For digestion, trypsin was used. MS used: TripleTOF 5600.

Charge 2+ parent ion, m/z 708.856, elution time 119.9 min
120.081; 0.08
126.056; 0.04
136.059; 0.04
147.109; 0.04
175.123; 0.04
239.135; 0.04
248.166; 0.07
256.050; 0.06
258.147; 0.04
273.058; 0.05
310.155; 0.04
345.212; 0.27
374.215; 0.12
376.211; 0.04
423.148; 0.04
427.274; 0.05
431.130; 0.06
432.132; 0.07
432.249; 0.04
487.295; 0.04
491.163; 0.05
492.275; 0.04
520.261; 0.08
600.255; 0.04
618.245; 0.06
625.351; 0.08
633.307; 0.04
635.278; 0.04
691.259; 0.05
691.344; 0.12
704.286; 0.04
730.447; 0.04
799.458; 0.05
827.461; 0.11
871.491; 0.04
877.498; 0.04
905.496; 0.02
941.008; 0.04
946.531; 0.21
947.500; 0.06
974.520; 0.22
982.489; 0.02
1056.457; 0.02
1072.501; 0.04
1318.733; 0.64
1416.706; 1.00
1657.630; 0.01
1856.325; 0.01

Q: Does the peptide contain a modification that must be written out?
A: Yes. What should be reported: phosphorylation on S1.

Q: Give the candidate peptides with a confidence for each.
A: S(ph)FRFPPLFPTK [0.99]

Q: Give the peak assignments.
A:
y(3)	345.212
b(8)-H3PO4	974.520
y(8)	946.531
b(7)-H3PO4	827.461
b(4)-H3PO4	520.261
imm. F	120.081
y(10)++	625.351
b(4)	618.245
y(7)	799.458
y(1)	147.109
y(4)	492.275
b(8)	1072.501